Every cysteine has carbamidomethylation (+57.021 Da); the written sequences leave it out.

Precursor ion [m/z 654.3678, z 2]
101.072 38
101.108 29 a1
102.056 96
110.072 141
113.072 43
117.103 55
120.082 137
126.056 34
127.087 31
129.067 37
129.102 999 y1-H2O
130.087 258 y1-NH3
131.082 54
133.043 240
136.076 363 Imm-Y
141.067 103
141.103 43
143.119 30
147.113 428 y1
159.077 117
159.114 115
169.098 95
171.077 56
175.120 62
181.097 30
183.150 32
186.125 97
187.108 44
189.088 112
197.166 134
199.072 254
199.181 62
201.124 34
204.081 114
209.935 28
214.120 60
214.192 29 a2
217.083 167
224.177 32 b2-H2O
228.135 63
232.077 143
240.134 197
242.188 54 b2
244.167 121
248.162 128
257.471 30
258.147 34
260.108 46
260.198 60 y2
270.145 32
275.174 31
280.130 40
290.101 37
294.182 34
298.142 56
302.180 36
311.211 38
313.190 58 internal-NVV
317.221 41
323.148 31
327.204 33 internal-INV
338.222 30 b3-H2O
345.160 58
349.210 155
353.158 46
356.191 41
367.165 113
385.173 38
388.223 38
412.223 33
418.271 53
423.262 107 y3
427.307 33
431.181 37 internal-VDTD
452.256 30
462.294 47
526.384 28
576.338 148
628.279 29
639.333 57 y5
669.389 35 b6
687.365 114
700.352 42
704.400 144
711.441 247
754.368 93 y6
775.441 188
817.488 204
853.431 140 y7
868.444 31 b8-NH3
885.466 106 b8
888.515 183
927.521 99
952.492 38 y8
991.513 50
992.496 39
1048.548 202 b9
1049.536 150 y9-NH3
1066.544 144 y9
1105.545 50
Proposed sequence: KINVVDTDYLK
Assignment confidence: strong
Mods: none
Calculated monoisotopic mass: 1306.7133 Da
Mass error: +5.9 ppm
Explained intensity: 37%
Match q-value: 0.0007
Observed mass: 1306.721 Da
Another precursor seems to contribute: ASVCALQNLTTK, 2+, precursor 653.35. Ions: b2 159.08, y2 248.16, b3 258.15, y3 349.21, y4 462.29, y5 576.34, y6 704.40, y8 888.52

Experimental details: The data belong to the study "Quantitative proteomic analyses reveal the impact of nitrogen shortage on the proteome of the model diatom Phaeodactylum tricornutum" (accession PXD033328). The sample material stems from Phaeodactylum tricornutum. Sample details: strain: Pt1 CCMP2561; material: cells; time: 7 days. Proteins were subjected to digestion with trypsin. For these measurements the instrument was Q Exactive HF and fragmentation was done by HCD.